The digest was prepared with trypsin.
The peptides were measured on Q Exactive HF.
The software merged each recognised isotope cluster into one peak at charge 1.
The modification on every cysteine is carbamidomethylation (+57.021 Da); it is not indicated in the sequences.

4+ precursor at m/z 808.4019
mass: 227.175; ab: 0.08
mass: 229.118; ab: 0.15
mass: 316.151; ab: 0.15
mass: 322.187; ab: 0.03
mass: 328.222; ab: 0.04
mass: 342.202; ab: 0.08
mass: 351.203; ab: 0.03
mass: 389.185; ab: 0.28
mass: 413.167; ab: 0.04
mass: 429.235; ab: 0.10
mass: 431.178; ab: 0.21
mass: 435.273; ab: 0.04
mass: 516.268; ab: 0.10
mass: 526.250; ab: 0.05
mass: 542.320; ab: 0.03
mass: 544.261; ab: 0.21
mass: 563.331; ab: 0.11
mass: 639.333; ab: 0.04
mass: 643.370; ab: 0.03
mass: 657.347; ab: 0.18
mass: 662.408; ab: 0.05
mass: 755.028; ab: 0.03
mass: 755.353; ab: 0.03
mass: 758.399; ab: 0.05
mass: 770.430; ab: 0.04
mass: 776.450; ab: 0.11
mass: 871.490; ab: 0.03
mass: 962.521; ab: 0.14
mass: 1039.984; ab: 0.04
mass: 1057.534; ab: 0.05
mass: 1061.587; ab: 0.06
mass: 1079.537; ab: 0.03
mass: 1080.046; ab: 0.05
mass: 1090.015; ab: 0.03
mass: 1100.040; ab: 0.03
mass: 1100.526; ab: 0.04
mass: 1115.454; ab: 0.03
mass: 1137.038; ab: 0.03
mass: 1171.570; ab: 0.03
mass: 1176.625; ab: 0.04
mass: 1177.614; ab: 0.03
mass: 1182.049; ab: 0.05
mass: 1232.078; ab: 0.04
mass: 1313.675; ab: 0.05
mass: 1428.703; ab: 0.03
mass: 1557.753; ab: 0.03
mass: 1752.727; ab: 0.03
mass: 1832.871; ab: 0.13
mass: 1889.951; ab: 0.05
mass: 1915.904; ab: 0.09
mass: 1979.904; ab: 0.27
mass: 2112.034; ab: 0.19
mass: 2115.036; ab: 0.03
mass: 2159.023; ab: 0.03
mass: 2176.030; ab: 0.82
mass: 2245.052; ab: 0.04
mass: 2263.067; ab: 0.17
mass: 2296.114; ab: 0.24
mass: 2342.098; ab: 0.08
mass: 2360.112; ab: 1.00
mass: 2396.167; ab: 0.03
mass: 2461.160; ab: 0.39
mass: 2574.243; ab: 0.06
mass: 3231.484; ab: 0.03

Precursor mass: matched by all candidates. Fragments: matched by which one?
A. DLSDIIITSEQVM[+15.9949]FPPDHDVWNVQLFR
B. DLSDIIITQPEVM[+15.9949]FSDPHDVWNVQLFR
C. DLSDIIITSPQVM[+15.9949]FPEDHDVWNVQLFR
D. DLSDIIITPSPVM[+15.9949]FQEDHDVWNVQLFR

Choice D (DLSDIIITPSPVM[+15.9949]FQEDHDVWNVQLFR). Ion matches (b and y): 21 for A, 19 for B, 23 for C and 25 for D.

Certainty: 99%
Annotation:
* 322.187 = y2
* 435.273 = y3
* 563.331 = y4
* 776.450 = y6
* 962.521 = y7
* 1061.587 = y8
* 1176.625 = y9
* 1313.675 = y10
* 1428.703 = y11
* 1557.753 = y12
* 1832.871 = y14
* 1979.904 = y15
* 1039.984 = y16++
* 2176.030 = y17
* 2263.067 = y18
* 755.028 = y18+++
* 2360.112 = y19
* 2461.160 = y20
* 2574.243 = y21
* 229.118 = b2
* 316.151 = b3
* 431.178 = b4
* 544.261 = b5
* 657.347 = b6
* 770.430 = b7
* 1915.904 = y15-CH4SO
* 2112.034 = y17-CH4SO
* 2245.052 = y18-H2O
* 2296.114 = y19-CH4SO
* 2342.098 = y19-H2O
* 413.167 = b4-H2O
* 526.250 = b5-H2O
* 639.333 = b6-H2O
* 516.268 = a5
* 227.175 = int(II)
* 328.222 = int(IIT)
* 342.202 = int(DII)
* 429.235 = int(LSDI)